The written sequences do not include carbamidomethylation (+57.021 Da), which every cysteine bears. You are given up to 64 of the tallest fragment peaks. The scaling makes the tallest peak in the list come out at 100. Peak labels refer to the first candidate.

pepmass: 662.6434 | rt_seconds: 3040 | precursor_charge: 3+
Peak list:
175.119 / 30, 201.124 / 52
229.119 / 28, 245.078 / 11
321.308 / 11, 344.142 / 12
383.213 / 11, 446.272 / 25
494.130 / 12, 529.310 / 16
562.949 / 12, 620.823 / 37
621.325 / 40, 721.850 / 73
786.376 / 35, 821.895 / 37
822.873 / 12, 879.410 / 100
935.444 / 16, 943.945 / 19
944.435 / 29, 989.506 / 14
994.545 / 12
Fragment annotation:
175.119 → y1 +R
529.310 → y5
620.823 → y11^2
721.850 → y13^2 +SD
786.376 → y14^2 +E
821.895 → y15^2 +A
879.410 → y16^2 +D
229.119 → b2 +VE
344.142 → b3 +D
201.124 → a2
245.078 → int(ED)
621.325 → y11^2 isotope
ID: VEDAESDAYYASRPLGSR
ID confidence: very likely
Mods: none
Molecular formula: C84H128N24O32
Calculated monoisotopic mass: 1984.9126 Da
Source protein: Pyridoxine/pyridoxamine 5'-phosphate oxidase (pdxH, Q1LK07)
Position in protein: 115-132
Stretches of unproven order: V1-E2, S6-D7, A8-R13, P14-S17

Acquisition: Organism of origin: Cupriavidus metallidurans CH34. Conditions of this sample: medium: Tris-buffered mineral salt medium with sodium gluconate. The protein sample was treated with trypsin for digestion. Spectra were recorded on Orbitrap Exploris 480 using HCD fragmentation.